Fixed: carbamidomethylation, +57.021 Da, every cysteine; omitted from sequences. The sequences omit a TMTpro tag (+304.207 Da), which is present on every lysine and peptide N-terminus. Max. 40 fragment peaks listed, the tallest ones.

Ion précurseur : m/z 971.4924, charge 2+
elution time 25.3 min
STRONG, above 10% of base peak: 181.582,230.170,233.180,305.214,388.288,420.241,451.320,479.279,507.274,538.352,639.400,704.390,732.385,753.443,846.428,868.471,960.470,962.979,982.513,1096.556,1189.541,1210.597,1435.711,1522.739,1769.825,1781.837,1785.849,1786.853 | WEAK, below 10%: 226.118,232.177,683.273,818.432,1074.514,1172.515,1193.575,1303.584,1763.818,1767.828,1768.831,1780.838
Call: DSPQNNNDNTSK (very strong)
Modifications: only the fixed ones
Chemical formula: C66[13C]14H130N20[15N]4O31
Monoisotopic mass: 1940.9685 Da
Precursor error: +0.9 ppm
Explained intensity: 76%
Source protein: SNF2 helicase, putative (PF3D7_0624600, C6KT82)
Position in protein: 1925-1936
Species: Plasmodium falciparum
Observed mass: 1940.970 Da
Residues whose order the peaks leave open: P3-Q4
Fragment ions: 226.118 -> int PQ; 305.214 -> tag ion; 420.241 -> b1; 451.320 -> y1; 479.279 -> a2; 507.274 -> b2; 538.352 -> y2; 639.400 -> y3; 683.273 -> int PQNNND; 704.390 -> a4; 732.385 -> b4; 753.443 -> y4; 818.432 -> a5; 846.428 -> b5; 868.471 -> y5; 960.470 -> b6; 962.979 -> p-17^2; 982.513 -> y6; 1074.514 -> b7; 1096.556 -> y7; 1172.515 -> b8-17; 1189.541 -> b8; 1193.575 -> y8-17; 1210.597 -> y8; 1303.584 -> b9; 1435.711 -> y10; 1522.739 -> y11

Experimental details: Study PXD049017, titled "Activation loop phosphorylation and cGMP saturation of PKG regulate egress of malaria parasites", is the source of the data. Taxonomy: Plasmodium falciparum 3D7. Experimental condition: strain: 3D7; material: schizonts; treatment: compound 2 for 2 h then washout for 15 min; extract: phosphopeptides (SMOAC TiO2 and Fe-NTA), high pH reversed-phase fraction; tmt mix: PKG-GFP control, pkg T695A and pkg T695E lines (rapamycin treated), 3 biological x 2 technical replicates; fraction: 4. Protease: trypsin. Spectra were recorded on Orbitrap Eclipse using HCD fragmentation.